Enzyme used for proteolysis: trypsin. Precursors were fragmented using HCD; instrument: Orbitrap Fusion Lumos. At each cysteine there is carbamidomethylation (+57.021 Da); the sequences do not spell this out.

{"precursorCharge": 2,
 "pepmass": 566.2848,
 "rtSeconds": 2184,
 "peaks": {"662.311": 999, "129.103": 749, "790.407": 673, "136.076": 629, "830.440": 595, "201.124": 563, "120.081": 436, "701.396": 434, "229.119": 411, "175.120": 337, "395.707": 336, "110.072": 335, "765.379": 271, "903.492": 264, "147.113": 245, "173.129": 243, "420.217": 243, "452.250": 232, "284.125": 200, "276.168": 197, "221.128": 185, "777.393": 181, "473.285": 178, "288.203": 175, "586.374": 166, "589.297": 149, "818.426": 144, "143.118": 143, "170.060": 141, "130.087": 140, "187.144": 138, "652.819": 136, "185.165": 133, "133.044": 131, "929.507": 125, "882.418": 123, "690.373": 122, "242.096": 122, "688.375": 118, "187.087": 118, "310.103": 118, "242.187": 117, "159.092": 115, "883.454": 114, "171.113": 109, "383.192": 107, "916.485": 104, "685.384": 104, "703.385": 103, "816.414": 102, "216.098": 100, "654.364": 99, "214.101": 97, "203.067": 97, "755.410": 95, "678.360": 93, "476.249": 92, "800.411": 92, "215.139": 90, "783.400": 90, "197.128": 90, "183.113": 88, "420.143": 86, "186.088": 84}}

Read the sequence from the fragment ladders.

With a charge of 2+, the precursor at m/z 566.2848 amounts to 1130.555 Da as a neutral molecule.

y ladder, read from the C-terminal end, beginning with water plus a proton (19.018):
y1 175.120: +156.102 = R
y2 288.203: +113.083 = L/I
y4 473.285: +185.082 = maybe A + N, or G + Q; order not shown
y5 586.374: +113.089 = L/I
y6 701.396: +115.022 = D
y7 830.440: +129.044 = E
y8 929.507: +99.067 = V
Last y ion to whole peptide (MH+): 202.06 = maybe D + S; order not shown

That gives [202.06]VEDL[185.082]LR; these steps do not settle the rest. L stands for leucine or isoleucine, which have the same mass.

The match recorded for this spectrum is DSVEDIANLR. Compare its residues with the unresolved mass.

202.06 = DS (calculated 202.059)
185.082 = AN (calculated 185.080)
The peptide's calculated mass is 1130.557 Da.

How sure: 99%
Peak identities: 830.440 (y(7)) | 701.396 (y(6)) | 175.120 (y(1)) | 284.125 (b(3)-H2O) | 473.285 (y(4)) | 288.203 (y(2)) | 586.374 (y(5)) | 929.507 (y(8)) | 203.067 (b(2))